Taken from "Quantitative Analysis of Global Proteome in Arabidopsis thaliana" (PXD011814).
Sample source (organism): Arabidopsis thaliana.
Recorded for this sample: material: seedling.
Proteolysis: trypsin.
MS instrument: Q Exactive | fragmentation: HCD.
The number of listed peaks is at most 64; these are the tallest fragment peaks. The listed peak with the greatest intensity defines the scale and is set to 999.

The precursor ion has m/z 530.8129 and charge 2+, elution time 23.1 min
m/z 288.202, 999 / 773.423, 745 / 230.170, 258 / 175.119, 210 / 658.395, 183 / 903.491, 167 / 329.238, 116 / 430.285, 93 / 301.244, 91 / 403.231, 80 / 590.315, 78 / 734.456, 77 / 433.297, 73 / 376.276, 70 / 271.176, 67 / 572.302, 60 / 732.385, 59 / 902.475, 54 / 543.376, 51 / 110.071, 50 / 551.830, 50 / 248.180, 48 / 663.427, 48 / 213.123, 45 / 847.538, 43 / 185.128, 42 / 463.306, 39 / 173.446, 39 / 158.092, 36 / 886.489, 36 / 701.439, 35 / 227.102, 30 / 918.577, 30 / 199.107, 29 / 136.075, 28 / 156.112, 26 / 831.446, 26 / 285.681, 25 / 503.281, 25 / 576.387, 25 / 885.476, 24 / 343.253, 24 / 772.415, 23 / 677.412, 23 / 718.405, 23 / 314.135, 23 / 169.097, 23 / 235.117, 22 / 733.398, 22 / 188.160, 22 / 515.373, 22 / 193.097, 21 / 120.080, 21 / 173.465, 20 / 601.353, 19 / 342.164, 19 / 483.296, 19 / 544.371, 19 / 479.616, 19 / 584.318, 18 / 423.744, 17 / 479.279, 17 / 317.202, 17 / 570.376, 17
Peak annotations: 175.12 (y1); 288.20 (y2); 403.23 (y3); 732.39 (y6); 329.24 (b1); 430.29 (b2); 658.40 (b4); 773.42 (b5); 158.09 (y1-NH3); 271.18 (y2-NH3); 301.24 (a1); 515.37 (a3); 230.17 (intact tag)
Top candidate: (+229.16)-VTIDDLR (confidence 0.95)
Monoisotopic mass: 1059.6127 Da; Mass error: -1.4 ppm; Share of listed intensity explained: 62%; Precursor neutral mass: 1059.611 Da; Order taken from the database: I3-D4